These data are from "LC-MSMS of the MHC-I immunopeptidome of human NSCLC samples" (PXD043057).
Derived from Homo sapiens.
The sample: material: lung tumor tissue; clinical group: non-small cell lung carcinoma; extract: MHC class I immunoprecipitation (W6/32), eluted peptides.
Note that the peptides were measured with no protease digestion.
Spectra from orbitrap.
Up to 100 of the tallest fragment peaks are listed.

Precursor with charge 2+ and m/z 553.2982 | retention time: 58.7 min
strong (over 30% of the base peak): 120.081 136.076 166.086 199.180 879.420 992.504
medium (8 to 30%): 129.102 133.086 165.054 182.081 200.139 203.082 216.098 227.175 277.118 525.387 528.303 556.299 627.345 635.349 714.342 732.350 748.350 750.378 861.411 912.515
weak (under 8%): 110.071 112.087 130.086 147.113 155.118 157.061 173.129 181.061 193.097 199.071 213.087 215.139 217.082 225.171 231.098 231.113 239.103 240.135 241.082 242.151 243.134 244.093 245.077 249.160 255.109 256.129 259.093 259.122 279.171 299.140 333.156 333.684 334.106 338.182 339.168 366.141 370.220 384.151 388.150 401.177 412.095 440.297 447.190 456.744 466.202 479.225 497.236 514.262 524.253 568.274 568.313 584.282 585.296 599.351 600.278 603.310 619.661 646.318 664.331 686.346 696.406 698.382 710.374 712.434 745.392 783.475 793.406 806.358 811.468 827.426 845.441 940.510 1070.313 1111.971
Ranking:
#1 LLEDRLAEF (50%)
#2 LLEDRIAEF (50%)
The sequence fits with Ile and with Leu.
Assignments (best match):
mz,ion
166.086,y1
635.349,y5
750.378,y6
879.420,y7
992.504,y8
227.175,b2
627.345,b5
811.468,b7
940.510,b8
277.118,y2-H2O
861.411,y7-H2O
199.180,a2
599.351,a5
783.475,a7
912.515,a8
215.139,int LE-CO
217.082,int ED-CO
243.134,int LE
245.077,int ED
401.177,int EDR
514.262,int LEDR
112.087,immonium R-NH3
120.081,immonium F